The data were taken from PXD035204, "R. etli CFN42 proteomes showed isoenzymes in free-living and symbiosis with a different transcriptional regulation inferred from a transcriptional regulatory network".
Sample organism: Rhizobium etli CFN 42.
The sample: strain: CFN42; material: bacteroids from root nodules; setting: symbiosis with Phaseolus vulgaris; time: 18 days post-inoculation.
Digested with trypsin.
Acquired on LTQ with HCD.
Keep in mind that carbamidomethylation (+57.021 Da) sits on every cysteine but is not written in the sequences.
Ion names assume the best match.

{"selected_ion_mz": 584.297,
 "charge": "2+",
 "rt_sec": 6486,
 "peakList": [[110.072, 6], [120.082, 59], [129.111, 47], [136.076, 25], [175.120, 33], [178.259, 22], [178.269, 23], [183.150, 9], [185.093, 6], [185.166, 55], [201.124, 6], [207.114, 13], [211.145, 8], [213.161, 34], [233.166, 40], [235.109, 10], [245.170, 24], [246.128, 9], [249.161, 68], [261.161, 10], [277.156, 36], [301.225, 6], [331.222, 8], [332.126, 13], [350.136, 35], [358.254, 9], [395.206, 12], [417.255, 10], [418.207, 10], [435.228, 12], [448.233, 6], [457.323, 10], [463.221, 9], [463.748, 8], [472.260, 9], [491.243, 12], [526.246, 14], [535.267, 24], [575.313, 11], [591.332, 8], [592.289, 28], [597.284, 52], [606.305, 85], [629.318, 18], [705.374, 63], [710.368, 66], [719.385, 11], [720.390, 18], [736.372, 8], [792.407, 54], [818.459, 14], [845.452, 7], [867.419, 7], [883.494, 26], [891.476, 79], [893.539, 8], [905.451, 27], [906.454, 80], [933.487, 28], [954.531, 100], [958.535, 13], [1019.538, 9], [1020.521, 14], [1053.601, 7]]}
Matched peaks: immonium F at 120.082; y1 at 175.120; a2 at 207.114; b2 at 235.109; b3-H2O at 332.126; b3 at 350.136; a4 at 435.228; y4 at 448.233; b4 at 463.221; y5 at 535.267; y6 at 606.305; y7 at 705.374; y8 at 818.459; y9 at 933.487; y10 at 1020.521
Putative IDs: {"FSDLVASMAAR": "99%"}
Cleavages seen: 8 of 10 | From protein: Transcriptional regulator (Activator) protein, AsnC/GntR family (matR, Q2KBQ6) | Organism: Rhizobium etli | Neutral mass: 1166.579 Da